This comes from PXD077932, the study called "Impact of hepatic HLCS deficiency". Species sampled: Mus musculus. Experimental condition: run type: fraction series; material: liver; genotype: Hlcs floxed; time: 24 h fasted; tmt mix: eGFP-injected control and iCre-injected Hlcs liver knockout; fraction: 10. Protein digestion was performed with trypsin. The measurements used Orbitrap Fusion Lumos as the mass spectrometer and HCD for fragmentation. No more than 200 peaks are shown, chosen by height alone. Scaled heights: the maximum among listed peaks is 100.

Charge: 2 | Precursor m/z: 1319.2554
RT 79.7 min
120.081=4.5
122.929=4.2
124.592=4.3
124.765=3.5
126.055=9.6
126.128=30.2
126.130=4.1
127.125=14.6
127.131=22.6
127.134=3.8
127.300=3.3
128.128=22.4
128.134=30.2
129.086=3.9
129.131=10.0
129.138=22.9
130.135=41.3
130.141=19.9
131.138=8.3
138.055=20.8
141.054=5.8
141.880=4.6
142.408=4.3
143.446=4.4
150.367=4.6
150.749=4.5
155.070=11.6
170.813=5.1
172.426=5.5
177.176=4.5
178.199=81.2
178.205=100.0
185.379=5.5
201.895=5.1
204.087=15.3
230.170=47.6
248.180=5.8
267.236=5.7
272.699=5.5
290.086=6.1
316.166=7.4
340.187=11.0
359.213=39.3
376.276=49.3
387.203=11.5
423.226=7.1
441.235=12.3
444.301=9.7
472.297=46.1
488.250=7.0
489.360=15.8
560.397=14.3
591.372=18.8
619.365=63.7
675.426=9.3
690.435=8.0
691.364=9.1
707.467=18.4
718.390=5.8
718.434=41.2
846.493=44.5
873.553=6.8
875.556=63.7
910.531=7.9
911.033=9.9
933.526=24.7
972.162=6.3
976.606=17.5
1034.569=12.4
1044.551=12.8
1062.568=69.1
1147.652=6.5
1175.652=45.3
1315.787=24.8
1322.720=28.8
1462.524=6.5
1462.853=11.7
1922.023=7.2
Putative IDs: {"(+229.16)-ELFVQSEIFPLETPAFAIK(+229.16)": 0.99}
Molecular formula: C121[13C]8H199N23[15N]2O33
Error: +3.5 ppm
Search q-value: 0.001
Taxon: Mus musculus
Measured neutral mass: 2636.496 Da
Order taken from the database: P10-E12, P14-A15
Marked peaks:
| m/z | ion |
|---|---|
| 1062.568 | b7 |
| 875.556 | y6 |
| 619.365 | b3 |
| 376.276 | y1 |
| 230.170 | intact tag |
| 472.297 | b2 |
| 1175.652 | b8 |
| 846.493 | b5 |
| 130.135 | reporter |
| 718.434 | b4 |
| 359.213 | b1 |
| 126.128 | reporter |
| 128.134 | reporter |
| 1322.720 | b9 |
| 1315.787 | y10 |
| 933.526 | b6 |
| 129.138 | reporter |
| 127.131 | reporter |
| 128.128 | reporter |
| 130.141 | reporter |
| 591.372 | a3 |
| 707.467 | y4 |
| 976.606 | y7 |
| 489.360 | y2 |
| 127.125 | reporter |
| 560.397 | y3 |
| 1044.551 | b7-H2O |
| 1034.569 | a7 |
| 441.235 | internal PLET |
| 1462.853 | y11 |
| 387.203 | internal PAFA |
| 340.187 | internal PLE |
| 129.131 | reporter |
| 444.301 | a2 |
| 131.138 | reporter |
| 690.435 | y4-NH3 |
| 316.166 | internal PAF |
| 1147.652 | a8 |
| 120.081 | imm(F) |
| 126.130 | reporter |
| 127.134 | reporter |